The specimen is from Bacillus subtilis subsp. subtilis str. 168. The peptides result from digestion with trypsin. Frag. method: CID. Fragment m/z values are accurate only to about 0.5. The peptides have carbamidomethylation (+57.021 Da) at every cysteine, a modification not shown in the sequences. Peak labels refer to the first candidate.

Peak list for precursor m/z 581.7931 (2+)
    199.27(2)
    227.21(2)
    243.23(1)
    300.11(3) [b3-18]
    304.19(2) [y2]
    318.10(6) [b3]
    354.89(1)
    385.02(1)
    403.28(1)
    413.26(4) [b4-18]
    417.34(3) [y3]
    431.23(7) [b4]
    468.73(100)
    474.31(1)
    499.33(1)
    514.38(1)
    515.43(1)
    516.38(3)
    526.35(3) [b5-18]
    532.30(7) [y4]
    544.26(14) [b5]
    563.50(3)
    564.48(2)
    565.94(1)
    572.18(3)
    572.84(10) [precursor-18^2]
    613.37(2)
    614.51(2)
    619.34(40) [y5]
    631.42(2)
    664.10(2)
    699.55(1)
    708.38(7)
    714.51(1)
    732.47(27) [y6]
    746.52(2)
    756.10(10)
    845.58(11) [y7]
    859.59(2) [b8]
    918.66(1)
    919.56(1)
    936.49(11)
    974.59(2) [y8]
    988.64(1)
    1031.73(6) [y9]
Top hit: MGELLSDLER
Conf.: almost certain, 99%
Alternatives: none in contention
PTMs: none
Molecular formula: C48H83N13O18S
Calculated mass: 1161.5700 Da
Error: +1.4 ppm
Intensity explained: 47%
Source protein: RNA polymerase sigma-H factor (sigH, P17869)
Position in protein: 161-170
Species: Bacillus subtilis
Observed mass: 1161.572 Da
Stretches of unproven order: E9-R10